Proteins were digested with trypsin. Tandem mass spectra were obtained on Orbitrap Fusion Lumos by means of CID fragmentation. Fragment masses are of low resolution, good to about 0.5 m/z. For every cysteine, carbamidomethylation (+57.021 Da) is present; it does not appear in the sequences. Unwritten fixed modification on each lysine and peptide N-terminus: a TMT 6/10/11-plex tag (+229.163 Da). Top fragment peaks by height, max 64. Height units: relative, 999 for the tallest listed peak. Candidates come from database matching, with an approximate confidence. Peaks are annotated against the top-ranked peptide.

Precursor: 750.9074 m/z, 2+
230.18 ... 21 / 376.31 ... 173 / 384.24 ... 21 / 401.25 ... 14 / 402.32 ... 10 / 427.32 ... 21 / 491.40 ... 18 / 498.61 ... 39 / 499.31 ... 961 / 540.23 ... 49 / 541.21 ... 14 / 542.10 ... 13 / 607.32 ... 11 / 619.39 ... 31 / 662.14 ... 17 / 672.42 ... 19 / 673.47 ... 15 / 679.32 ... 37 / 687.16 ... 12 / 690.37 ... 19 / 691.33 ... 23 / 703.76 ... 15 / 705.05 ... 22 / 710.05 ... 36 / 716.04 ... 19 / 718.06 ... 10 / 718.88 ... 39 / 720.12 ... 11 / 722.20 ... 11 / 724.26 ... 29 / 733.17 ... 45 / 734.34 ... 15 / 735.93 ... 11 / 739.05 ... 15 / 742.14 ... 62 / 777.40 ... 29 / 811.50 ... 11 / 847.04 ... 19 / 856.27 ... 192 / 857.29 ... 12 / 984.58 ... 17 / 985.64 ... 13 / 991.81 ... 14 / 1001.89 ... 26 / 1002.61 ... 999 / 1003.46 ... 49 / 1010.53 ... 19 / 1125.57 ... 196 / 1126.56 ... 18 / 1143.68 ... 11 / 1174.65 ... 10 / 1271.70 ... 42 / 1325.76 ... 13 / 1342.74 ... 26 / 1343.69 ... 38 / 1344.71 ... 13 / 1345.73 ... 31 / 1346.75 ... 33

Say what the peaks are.
1002.61  y7
499.31  b3
1125.57  b9
376.31  y1
742.14  precursor-H2O^2+
1003.46  y7 iso1
619.39  y3
777.40  y5
384.24  b2
1010.53  b8
1126.56  b9 iso1

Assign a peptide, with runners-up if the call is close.
#1 PGDPQSAQDK, probability 99%